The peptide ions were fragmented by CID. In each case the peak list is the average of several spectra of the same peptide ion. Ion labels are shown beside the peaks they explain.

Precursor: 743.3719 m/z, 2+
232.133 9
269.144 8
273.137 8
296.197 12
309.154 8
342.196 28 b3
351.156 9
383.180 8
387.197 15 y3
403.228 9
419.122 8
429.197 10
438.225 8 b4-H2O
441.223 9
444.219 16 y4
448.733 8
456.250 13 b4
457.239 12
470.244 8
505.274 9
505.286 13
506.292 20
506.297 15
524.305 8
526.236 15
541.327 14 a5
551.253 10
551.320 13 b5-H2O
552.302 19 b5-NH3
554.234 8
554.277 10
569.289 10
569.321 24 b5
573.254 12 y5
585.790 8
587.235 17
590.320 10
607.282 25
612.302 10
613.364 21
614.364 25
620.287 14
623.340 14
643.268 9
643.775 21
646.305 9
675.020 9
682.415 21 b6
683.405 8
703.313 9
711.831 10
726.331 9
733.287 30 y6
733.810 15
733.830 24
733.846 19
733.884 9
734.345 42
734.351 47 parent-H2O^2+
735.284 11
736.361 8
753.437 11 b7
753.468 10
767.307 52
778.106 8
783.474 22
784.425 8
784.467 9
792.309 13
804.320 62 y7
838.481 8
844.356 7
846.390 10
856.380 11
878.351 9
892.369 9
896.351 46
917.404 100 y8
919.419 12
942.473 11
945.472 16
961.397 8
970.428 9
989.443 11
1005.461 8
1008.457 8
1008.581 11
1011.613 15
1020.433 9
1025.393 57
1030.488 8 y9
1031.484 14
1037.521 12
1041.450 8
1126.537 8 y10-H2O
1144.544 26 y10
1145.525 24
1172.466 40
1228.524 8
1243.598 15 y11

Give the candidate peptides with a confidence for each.
EIVNILAC(+57.02)EGPDR (prob. 0.99)

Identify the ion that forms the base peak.
m/z 917.404 is identified as y8, representing the last 8 residues (LACEGPDR), charge 1+.

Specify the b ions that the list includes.
b3, b4, b5, b6 and b7.

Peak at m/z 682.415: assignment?
It is b6 at m/z 682.415: the first 6 residues (EIVNIL), charge 1+.